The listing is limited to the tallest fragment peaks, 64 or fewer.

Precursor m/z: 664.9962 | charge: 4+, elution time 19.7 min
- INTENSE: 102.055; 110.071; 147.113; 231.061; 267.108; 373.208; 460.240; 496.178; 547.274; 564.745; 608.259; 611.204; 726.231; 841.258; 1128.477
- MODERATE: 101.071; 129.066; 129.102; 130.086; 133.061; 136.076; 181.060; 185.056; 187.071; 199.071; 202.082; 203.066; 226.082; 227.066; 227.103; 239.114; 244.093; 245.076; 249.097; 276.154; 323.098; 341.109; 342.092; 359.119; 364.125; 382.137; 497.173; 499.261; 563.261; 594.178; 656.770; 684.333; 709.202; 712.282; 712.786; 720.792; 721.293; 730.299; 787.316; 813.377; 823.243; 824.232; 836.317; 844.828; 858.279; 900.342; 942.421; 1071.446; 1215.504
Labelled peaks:
- y1, 147.113
- y2, 276.154
- y3, 373.208
- y4, 460.240
- y5, 547.274
- y6, 684.333
- y7, 813.377
- y8, 942.421
- y10, 1128.477
- y10^2, 564.745
- y11, 1215.504
- y11^2, 608.259
- y14^2, 787.316
- y15^2, 844.828
- b2, 267.108
- b3, 382.137
- b4, 496.178
- b5, 611.204
- b6, 726.231
- b7, 841.258
- b15^2, 858.279
- y1-H2O, 129.102
- y1-NH3, 130.086
- y12-NH3^2, 656.770
- y13-H2O^2, 720.792
- y13-NH3^2, 721.293
- y15-NH3^2, 836.317
- y16-NH3^2, 900.342
- b2-H2O, 249.097
- b3-H2O, 364.125
- b5-NH3, 594.178
- b6-NH3, 709.202
- b7-H2O, 823.243
- b7-NH3, 824.232
- a2, 239.114
- int(GE), 187.071
- int(NS), 202.082
- int(DD-CO), 203.066
- int(ED-H2O), 227.066
- int(PE), 227.103
- int(DD), 231.061
- int(DQ), 244.093
- int(ED), 245.076
- int(EDN-H2O), 341.109
- int(EDN), 359.119
- Imm-Q, 101.071
- Imm-E, 102.055
- Imm-H, 110.071
Proposed sequence: HEDNDDDQDDENSGEEEHSSPEK [confident, 99%]
Monoisotopic mass: 2655.9553 Da
Mass error: +0.1 ppm
Share of listed intensity explained: 85%
Cleavages seen: 18 of 22
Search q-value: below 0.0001
Taxon: Drosophila melanogaster

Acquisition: Sample species: Drosophila melanogaster. Proteolysis: trypsin. Precursors were fragmented using HCD; instrument: Q Exactive.